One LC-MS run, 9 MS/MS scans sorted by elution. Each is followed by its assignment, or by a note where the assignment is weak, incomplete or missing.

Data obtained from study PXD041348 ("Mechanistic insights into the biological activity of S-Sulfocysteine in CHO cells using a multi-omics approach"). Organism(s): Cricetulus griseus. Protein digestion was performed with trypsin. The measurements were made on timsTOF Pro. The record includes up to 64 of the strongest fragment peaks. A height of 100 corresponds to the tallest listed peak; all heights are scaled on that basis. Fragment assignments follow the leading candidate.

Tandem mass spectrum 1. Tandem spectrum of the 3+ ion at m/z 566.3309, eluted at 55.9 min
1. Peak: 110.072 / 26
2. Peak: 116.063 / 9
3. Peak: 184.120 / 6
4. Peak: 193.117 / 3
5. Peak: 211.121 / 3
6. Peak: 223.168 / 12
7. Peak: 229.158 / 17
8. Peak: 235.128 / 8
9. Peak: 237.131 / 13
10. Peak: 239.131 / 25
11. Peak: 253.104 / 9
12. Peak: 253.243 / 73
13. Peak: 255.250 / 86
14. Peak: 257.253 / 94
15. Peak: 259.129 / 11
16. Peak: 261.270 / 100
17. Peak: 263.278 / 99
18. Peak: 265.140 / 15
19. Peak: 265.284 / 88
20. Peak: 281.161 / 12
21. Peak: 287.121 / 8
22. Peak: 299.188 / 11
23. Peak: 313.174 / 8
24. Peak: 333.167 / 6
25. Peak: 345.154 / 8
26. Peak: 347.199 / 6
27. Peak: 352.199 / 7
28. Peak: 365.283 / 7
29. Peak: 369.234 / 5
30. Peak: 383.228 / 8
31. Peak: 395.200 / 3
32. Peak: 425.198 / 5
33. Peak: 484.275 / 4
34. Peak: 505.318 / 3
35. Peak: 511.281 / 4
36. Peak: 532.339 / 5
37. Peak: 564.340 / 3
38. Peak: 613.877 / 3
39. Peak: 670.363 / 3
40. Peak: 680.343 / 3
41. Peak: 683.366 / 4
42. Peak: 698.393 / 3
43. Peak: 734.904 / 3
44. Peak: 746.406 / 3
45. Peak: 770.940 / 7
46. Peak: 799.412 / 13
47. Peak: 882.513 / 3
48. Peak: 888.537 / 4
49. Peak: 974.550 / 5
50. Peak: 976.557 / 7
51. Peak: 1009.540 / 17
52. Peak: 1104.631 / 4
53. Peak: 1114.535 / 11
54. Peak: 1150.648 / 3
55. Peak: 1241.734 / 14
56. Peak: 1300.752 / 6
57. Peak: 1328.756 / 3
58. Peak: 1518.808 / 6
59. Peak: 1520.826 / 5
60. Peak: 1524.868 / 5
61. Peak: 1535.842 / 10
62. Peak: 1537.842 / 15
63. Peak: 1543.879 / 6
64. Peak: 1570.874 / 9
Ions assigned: 352.20 is y3-NH3; 532.34 is b2; 564.34 is b8++; 799.41 is y8; 1009.54 is y10; 1241.73 is b9; 1328.76 is b10
Peptide call: (tmtpro)-NIRPIATGNSPPR
Confidence in the match: low
Lower-ranked matches: -

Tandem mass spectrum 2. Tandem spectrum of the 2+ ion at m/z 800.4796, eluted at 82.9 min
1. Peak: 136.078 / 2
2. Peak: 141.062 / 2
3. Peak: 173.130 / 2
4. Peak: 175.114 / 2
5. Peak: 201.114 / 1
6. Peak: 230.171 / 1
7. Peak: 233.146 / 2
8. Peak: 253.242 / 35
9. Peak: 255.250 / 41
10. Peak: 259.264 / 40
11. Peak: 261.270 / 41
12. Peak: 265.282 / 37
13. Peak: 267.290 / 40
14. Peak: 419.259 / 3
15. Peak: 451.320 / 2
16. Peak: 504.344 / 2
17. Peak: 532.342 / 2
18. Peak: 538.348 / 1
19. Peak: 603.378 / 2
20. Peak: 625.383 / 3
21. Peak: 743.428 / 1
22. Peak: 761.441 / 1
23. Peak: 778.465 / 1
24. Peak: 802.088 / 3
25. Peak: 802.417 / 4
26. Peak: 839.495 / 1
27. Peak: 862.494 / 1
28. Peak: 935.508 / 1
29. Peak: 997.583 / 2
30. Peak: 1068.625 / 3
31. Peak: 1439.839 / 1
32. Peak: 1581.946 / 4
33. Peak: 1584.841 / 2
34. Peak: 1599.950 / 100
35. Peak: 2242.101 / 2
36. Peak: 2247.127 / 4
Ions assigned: 419.26 is b1; 451.32 is y1; 504.34 is a2; 532.34 is b2; 538.35 is y2; 603.38 is b3; 625.38 is y3; 743.43 is b5-H2O; 761.44 is b5; 862.49 is b6; 997.58 is y7; 1068.63 is y8; 1599.95 is precursor
Peptide call: (tmtpro)-NIAGTTLSSK(tmtpro)
Confidence in the match: high
Lower-ranked matches: -
Cleavages seen: 8 of 9; Order not fixed by the main ion series: G4-T5

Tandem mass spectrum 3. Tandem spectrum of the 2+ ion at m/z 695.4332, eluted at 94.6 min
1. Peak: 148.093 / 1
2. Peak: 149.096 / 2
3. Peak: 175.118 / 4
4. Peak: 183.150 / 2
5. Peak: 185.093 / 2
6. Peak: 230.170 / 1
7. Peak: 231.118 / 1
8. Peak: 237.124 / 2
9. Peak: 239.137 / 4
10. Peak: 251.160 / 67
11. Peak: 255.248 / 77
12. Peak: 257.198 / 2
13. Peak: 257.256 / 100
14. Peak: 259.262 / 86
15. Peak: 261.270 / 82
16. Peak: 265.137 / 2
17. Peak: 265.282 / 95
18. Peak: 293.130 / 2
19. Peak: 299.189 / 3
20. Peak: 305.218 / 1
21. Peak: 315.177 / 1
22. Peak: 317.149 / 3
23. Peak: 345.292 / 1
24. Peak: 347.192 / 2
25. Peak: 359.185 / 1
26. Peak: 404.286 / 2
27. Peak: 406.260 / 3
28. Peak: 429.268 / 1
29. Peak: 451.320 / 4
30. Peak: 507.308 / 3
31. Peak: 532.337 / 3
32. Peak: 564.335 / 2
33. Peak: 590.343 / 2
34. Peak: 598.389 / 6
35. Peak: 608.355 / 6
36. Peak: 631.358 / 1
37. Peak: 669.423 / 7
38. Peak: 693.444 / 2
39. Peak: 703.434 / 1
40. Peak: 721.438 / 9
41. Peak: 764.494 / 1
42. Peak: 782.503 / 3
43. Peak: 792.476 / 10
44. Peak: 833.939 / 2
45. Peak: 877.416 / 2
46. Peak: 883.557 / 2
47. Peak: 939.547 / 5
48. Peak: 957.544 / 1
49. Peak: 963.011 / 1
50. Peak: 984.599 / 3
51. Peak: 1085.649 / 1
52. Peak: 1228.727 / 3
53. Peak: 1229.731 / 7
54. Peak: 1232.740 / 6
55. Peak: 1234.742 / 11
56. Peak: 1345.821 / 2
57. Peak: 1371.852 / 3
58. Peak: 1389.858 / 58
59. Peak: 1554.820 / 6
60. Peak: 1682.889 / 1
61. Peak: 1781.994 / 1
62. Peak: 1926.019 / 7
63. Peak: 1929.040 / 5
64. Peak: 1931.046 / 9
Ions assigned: 406.26 is b1; 451.32 is y1; 507.31 is b2; 590.34 is b3-H2O; 598.39 is y2; 608.36 is b3; 669.42 is y3; 693.44 is a4; 703.43 is b4-H2O; 721.44 is b4; 764.49 is y4-H2O; 782.50 is y4; 792.48 is b5; 883.56 is y5; 939.55 is b6; 984.60 is y6; 1389.86 is precursor
Peptide call: (tmtpro)-TTTLAFK(tmtpro)
Confidence in the match: high
Lower-ranked matches: -
Cleavages seen: 6 of 6; Order not fixed by the main ion series: none

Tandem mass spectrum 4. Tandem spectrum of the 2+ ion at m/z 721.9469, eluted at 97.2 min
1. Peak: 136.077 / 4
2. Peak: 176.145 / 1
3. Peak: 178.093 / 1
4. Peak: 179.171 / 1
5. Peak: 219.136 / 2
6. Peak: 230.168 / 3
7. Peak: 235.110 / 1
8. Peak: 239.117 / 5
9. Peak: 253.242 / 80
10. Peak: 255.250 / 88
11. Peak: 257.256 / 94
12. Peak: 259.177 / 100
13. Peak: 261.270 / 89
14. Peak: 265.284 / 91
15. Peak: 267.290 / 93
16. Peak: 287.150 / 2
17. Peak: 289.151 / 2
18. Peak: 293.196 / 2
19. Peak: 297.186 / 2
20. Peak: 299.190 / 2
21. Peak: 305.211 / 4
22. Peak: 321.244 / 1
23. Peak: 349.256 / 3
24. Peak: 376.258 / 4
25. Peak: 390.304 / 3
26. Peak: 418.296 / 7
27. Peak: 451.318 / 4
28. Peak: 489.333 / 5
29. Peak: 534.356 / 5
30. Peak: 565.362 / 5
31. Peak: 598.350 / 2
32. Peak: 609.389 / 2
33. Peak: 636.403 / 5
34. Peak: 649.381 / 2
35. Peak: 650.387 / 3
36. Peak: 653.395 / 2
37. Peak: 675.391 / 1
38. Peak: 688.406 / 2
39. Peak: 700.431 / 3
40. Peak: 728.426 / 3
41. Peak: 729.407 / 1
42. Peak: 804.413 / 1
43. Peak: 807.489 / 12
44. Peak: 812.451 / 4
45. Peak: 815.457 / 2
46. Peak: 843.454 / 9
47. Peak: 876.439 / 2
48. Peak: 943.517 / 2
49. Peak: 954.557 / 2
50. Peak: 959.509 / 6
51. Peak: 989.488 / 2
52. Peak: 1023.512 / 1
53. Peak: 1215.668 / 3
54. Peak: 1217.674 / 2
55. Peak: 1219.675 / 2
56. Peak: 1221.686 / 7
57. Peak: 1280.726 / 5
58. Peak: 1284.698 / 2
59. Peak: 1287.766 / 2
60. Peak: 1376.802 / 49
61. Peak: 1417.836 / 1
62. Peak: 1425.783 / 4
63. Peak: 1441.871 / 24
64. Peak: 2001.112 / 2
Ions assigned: 451.32 is y1; 489.33 is b2; 534.36 is y2-H2O; 609.39 is y3; 636.40 is b3; 807.49 is y5; 954.56 is y6
Peptide call: (tmtpro)-AIFPTGTK(tmtpro)
Confidence in the match: low
Lower-ranked matches: (tmtpro)-AIFLADGK(tmtpro) - very low

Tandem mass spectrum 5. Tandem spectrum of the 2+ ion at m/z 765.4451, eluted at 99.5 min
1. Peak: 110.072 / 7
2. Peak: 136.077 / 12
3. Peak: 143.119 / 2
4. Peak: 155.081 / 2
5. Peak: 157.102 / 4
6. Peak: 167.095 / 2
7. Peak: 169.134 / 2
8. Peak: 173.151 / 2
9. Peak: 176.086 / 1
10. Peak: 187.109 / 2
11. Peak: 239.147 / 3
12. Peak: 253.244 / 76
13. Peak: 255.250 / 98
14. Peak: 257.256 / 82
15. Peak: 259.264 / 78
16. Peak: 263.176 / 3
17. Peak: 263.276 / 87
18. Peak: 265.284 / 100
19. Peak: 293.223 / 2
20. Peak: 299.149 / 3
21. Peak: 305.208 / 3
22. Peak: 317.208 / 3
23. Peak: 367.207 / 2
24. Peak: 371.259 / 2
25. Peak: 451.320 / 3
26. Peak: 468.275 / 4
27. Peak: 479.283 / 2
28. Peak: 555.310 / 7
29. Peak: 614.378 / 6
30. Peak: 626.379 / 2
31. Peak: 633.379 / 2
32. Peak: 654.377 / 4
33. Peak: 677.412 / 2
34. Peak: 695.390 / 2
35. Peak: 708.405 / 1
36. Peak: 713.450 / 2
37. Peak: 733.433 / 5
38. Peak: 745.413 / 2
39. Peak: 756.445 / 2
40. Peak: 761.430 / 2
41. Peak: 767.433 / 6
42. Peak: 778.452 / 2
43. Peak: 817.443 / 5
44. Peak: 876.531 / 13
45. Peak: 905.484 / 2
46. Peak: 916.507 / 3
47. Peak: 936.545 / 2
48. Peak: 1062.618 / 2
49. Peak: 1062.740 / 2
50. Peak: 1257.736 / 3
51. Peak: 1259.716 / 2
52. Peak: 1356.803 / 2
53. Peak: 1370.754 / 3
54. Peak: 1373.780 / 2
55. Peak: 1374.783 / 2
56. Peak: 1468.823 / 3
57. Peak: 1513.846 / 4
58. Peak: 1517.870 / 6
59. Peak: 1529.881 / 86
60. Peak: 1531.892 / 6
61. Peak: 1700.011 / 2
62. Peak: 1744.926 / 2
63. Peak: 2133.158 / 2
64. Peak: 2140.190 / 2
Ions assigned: 136.08 is Y immonium; 451.32 is y1; 468.28 is b1; 555.31 is b2; 614.38 is y2; 626.38 is a3; 654.38 is b3; 713.45 is y3; 756.45 is precursor-H2O++; 817.44 is b4; 916.51 is b5; 1062.62 is y6; 1529.88 is precursor
Peptide call: (tmtpro)-YSVYVYK(tmtpro)
Confidence in the match: moderate
Lower-ranked matches: -

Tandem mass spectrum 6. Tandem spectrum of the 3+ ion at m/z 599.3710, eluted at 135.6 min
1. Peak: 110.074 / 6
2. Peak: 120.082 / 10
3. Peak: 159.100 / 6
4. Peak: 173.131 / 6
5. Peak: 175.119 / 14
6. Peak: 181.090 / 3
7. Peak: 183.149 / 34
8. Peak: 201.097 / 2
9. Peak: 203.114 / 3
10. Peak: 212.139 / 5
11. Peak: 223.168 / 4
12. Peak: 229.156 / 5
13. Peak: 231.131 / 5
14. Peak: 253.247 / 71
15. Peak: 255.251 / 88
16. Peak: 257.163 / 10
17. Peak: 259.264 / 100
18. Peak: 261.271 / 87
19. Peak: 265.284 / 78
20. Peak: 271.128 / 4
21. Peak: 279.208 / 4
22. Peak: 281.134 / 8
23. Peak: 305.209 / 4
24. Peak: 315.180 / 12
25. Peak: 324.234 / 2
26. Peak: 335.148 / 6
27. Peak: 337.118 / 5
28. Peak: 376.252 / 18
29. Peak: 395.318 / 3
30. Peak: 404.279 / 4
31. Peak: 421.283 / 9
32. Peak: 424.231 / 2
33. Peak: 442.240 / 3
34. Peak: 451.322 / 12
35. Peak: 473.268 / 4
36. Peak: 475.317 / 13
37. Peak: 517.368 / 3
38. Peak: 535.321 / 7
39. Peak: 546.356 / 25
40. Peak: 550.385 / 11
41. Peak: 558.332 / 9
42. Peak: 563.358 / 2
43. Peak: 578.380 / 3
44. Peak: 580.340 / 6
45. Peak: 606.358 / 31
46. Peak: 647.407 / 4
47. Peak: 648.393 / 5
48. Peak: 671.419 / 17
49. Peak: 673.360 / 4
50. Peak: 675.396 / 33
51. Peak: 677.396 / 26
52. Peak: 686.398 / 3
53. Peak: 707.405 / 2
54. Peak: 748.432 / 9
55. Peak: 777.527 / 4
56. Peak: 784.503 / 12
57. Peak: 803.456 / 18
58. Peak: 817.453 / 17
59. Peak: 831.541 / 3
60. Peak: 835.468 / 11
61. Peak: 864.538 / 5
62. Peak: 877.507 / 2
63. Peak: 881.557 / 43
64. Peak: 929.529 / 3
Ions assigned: 404.28 is b1; 451.32 is y1; 535.32 is b2; 550.39 is y2; 606.36 is b3; 677.40 is b4; 748.43 is b5; 817.45 is b6-H2O; 835.47 is b6
Peptide call: (tmtpro)-VMAAASIANIVK(tmtpro)
Confidence in the match: high
Lower-ranked matches: -
Cleavages seen: 8 of 11; Order not fixed by the main ion series: I7-I10

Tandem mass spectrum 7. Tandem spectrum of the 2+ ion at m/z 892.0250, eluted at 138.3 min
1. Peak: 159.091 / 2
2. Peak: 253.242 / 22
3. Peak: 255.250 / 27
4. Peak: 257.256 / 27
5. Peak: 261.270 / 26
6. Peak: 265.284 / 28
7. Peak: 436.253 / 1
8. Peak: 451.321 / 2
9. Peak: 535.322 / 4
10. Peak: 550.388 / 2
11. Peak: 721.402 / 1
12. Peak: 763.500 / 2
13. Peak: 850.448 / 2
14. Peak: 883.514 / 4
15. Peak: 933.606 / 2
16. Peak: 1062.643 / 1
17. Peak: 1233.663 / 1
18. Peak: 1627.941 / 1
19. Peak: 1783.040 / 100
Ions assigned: 159.09 is W immonium; 436.25 is b1; 451.32 is y1; 535.32 is b2; 550.39 is y2; 721.40 is b3; 763.50 is y4; 850.45 is b4; 883.51 is precursor-NH3++; 933.61 is y6; 1062.64 is y7; 1233.66 is b8; 1783.04 is precursor
Peptide call: (tmtpro)-MVWEGLNVVK(tmtpro)
Confidence in the match: high
Lower-ranked matches: -
Cleavages seen: 7 of 9; Order not fixed by the main ion series: G5-L6, N7-V8

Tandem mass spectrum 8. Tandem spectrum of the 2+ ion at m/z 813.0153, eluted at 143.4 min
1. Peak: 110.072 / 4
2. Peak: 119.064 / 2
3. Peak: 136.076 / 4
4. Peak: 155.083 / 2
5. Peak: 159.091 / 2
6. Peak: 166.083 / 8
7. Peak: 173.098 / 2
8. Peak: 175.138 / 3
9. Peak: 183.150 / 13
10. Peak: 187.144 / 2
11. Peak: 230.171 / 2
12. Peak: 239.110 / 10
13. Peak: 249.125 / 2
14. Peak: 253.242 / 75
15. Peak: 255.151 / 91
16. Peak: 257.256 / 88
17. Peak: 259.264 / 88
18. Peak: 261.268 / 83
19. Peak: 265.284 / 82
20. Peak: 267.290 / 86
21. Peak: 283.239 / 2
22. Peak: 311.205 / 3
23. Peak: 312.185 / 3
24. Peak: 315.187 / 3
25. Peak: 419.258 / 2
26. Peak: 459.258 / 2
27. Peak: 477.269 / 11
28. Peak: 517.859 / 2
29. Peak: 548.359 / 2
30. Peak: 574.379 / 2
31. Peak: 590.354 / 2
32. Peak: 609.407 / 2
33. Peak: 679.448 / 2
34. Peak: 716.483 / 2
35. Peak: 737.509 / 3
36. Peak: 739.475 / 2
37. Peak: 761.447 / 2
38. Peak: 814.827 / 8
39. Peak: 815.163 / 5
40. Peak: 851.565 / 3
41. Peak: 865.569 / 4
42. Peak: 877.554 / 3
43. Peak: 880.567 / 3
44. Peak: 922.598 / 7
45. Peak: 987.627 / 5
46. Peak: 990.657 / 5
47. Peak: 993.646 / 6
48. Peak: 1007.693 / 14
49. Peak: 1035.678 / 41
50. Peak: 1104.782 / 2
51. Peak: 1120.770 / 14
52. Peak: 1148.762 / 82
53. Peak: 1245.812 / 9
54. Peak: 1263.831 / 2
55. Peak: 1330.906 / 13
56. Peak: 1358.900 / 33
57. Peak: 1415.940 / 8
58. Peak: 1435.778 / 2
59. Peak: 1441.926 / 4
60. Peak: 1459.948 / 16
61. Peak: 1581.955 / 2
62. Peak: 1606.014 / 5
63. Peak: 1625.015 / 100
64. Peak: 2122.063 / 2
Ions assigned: 166.08 is y1; 249.13 is y2-H2O; 459.26 is y4-H2O; 477.27 is y4; 590.35 is y5; 737.51 is b1; 865.57 is b2; 922.60 is b3; 1035.68 is b4; 1120.77 is a5; 1148.76 is b5; 1245.81 is b6; 1330.91 is a7; 1358.90 is b7; 1441.93 is b8-H2O; 1459.95 is b8; 1625.02 is precursor
Peptide call: (tmtpro)-K(tmtpro)QGLLPLTF
Confidence in the match: very high
Lower-ranked matches: -
Cleavages seen: 8 of 8; Order not fixed by the main ion series: none

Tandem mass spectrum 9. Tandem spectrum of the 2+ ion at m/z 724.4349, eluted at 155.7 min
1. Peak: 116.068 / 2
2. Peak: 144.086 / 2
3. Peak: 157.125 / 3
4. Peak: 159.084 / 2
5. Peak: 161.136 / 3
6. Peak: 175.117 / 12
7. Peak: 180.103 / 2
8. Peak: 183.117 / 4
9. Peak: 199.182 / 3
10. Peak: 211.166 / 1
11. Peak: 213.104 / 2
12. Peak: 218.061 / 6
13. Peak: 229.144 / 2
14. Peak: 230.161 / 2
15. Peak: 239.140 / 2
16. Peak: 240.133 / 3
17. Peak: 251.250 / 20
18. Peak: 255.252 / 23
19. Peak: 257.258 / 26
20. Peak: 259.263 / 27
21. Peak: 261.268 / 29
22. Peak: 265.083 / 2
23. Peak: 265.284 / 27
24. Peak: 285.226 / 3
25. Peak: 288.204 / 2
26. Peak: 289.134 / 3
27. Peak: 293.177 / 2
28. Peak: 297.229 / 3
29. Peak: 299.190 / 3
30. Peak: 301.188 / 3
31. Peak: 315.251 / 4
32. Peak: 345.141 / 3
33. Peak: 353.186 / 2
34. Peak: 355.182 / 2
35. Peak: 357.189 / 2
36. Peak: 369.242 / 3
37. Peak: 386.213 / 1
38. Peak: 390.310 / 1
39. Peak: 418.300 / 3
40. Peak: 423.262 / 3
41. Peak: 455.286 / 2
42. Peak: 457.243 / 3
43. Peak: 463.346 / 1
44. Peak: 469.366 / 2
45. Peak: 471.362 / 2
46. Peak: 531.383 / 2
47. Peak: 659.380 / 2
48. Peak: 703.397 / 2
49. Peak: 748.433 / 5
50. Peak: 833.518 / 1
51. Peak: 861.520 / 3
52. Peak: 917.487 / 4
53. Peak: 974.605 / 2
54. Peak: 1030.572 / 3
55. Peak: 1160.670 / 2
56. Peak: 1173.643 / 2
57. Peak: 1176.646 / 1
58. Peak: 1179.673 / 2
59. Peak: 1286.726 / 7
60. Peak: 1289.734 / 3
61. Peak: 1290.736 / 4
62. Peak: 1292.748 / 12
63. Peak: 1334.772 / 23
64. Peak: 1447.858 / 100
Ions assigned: 288.20 is y2; 418.30 is b1; 457.24 is y4-NH3; 531.38 is b2; 748.43 is b4; 861.52 is b5; 917.49 is y8; 974.61 is b6; 1030.57 is y9; 1160.67 is b8; 1447.86 is precursor
Peptide call: (tmtpro)-LLC(cam)GLLADRL
Confidence in the match: high
Lower-ranked matches: -
Cleavages seen: 6 of 9; Order not fixed by the main ion series: C3-G4, A7-D8, R9-L10